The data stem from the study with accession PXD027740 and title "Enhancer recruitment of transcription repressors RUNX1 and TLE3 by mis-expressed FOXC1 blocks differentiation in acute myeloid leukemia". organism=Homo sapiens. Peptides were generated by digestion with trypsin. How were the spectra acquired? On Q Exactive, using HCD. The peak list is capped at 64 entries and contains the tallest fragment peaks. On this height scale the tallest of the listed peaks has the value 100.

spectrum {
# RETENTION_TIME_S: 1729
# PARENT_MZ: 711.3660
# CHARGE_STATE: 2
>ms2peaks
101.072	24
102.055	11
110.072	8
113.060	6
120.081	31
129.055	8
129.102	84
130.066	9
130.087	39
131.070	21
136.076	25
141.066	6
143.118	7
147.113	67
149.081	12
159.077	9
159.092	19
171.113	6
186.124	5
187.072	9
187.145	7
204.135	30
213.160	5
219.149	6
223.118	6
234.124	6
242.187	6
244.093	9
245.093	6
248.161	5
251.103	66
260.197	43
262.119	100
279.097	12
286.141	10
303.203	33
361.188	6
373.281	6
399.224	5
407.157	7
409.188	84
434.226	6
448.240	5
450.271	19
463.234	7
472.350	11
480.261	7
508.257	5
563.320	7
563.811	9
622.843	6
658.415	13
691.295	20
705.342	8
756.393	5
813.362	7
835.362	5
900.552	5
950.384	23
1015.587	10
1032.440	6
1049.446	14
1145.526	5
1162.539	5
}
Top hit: DYQDNKADVILK (almost certain)
Modifications: none
Error: -1.7 ppm
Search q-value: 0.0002
Precursor neutral mass: 1420.717 Da
Residues the ladder does not order: D1-Y2, N5-K6
Peaks accounted for:
| m/z | ion |
|---|---|
| 101.072 | Imm-Q |
| 129.102 | y1-H2O |
| 130.087 | y1-NH3 |
| 136.076 | Imm-Y |
| 147.113 | y1 |
| 242.187 | y2-H2O |
| 251.103 | a2 |
| 260.197 | y2 |
| 279.097 | b2 |
| 286.141 | internal ADV |
| 373.281 | y3 |
| 399.224 | internal ADVI |
| 407.157 | b3 |
| 472.350 | y4 |
| 563.320 | y10-H2O 2+ |
| 563.811 | y10-NH3 2+ |
| 658.415 | y6 |
| 835.362 | b7 |
| 900.552 | y8 |
| 950.384 | b8 |
| 1015.587 | y9 |
| 1049.446 | b9 |
| 1162.539 | b10 |